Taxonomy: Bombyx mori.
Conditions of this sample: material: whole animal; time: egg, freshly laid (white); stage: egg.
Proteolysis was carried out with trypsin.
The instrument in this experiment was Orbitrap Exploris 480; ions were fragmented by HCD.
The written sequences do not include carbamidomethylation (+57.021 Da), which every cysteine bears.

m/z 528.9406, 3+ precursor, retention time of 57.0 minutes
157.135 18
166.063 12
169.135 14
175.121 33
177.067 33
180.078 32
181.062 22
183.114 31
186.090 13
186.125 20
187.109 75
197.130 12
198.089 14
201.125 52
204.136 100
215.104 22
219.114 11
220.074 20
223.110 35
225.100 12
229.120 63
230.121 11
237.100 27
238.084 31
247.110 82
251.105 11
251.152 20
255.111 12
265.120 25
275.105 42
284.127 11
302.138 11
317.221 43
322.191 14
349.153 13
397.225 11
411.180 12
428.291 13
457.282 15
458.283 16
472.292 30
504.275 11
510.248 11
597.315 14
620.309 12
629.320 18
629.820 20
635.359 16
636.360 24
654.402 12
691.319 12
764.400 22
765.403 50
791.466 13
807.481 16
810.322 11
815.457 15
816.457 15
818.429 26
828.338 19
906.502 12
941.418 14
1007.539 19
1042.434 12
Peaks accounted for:
ion	m/z
y2+ +GK	204.136
y3+ +I	317.221
y6+ +SHI	654.402
y7+ +H	791.466
y9+ +TD	1007.539
y9++	504.275
y11++ +SY	629.320
b2+ +ID	229.120
y2-H2O+	186.125
y2-NH3+	187.109
y11-H2O++	620.309
a2+	201.125
internal-DVS-H2O	284.127
internal-DVS	302.138
b2+ iso1	230.121
y11++ iso1	629.820
Top hit: IDVSYTDHSHIIGK
Match confidence: 99%
Alternative assignments: n/a
Mods: none
Elemental formula: C70H109N19O23
Mass error: +3.5 ppm
Bonds covered: 7 of 13
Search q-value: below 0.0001
Taxon: Bombyx mori